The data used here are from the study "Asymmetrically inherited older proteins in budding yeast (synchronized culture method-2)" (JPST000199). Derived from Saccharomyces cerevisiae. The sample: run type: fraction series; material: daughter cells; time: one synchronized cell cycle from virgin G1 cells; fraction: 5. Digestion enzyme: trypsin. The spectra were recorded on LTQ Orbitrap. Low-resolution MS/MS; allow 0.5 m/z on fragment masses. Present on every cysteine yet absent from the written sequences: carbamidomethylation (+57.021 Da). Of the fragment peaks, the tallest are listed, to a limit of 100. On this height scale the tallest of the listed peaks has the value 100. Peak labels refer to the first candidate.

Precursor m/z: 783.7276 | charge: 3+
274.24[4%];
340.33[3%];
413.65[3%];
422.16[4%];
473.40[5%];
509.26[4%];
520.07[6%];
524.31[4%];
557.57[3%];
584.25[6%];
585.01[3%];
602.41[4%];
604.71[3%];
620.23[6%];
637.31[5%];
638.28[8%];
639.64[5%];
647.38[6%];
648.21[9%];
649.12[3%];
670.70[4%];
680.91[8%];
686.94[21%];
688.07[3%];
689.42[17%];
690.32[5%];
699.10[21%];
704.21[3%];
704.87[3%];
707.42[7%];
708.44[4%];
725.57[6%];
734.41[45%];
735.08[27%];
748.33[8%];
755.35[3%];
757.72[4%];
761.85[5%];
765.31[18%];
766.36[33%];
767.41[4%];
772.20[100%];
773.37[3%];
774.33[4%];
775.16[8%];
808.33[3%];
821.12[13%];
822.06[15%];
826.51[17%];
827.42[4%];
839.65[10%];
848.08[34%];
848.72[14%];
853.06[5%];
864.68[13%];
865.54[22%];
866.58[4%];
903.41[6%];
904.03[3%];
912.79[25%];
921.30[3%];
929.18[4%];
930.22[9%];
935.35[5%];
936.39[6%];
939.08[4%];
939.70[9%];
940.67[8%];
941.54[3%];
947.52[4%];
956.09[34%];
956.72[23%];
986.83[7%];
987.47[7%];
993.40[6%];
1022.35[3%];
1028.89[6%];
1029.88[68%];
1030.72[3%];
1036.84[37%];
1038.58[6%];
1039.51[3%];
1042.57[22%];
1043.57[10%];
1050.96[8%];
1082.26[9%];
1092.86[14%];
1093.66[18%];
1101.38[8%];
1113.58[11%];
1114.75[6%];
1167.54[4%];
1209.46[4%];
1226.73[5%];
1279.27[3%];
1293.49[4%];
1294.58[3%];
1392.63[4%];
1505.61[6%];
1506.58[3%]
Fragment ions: 473.40 [y4]; 602.41 [y5 +E]; 689.42 [y6 +S]; 826.51 [y7 +H]; 939.70 [y8 +I]; 1038.58 [y9 +V]; 1167.54 [y10 +E]; 648.21 [y11++ +Q]; 699.10 [y12++ +T]; 734.41 [y13++ +A]; 848.08 [y15++ +QV]; 912.79 [y16++ +E]; 956.09 [y17++ +S]; 1029.88 [y18++ +F]; 686.94 [y18+++]; 939.08 [b16++]; 775.16 [y14-H2O++]; 422.16 [b3-NH3]; 637.31 [b5-H2O]; 638.28 [b5-NH3]; 765.31 [b6-H2O]; 766.36 [b6-NH3]; 936.39 [b8-NH3]; 822.06 [b14-H2O++]; 930.22 [b16-H2O++]; 865.54 [b15-H2O++ or b7-NH3]; 690.32 [y6 isotope]; 767.41 [b6-NH3 isotope]; 827.42 [y7 isotope]; 1039.51 [y9 isotope]
Best match: QYFSEQVATQEVIHSENVIK - 0.99
Theoretical neutral mass: 2348.1648 Da
Mass error: -1.6 ppm
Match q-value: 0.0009
Protein: Exocyst complex component SEC10 (SEC10, Q06245)
Location: 96-115
Neutral mass: 2348.161 Da
Stretches of unproven order: Q1-Y2, Q6-V7, N17-K20